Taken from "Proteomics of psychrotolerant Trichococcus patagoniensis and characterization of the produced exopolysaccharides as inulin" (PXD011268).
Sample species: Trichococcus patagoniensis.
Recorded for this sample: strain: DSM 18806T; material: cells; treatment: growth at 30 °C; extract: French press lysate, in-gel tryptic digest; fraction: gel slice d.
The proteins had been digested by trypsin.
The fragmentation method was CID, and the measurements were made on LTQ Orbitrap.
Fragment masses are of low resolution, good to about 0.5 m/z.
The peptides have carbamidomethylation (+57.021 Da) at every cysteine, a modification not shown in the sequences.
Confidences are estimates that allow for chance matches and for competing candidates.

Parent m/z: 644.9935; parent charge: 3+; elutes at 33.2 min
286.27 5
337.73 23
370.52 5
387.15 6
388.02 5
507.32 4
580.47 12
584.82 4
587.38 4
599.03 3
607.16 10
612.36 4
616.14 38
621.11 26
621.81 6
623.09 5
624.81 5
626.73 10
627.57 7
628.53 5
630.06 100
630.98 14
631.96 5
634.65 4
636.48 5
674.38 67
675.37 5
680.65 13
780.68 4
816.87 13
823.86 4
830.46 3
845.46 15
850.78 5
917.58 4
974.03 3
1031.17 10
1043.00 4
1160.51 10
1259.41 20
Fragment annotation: 674.38 [y6], 337.73 [y6^2+], 387.15 [y7^2+ +V], 587.38 [y10^2+ +DRE], 680.65 [y12^2+ +SV], 816.87 [y14^2+ +CL], 845.46 [y15^2+ +G], 607.16 [y16^3+ +E], 1031.17 [b10], 1160.51 [b11 +E], 580.47 [b11^2+], 1259.41 [b12 +V], 630.06 [b12^2+], 780.68 [b15^2+ +PGF], 830.46 [b16^2+ +V], 507.32 [b10-H2O^2+], 621.11 [b12-H2O^2+], 675.37 [y6 M+1]
Best hit: GGEGCLSVDREVPGFVVR
Probability correct: 99%
Alternatives: none found
PTMs: only the fixed ones; Chemical formula: C82H133N25O27S; Calculated mass: 1931.9523 Da; Share of listed intensity explained: 69%; Cleavages seen: 10 of 17; From protein: Peptide deformylase (def, A0A2T5IRD1); Location: 109-126; Taxon: Trichococcus patagoniensis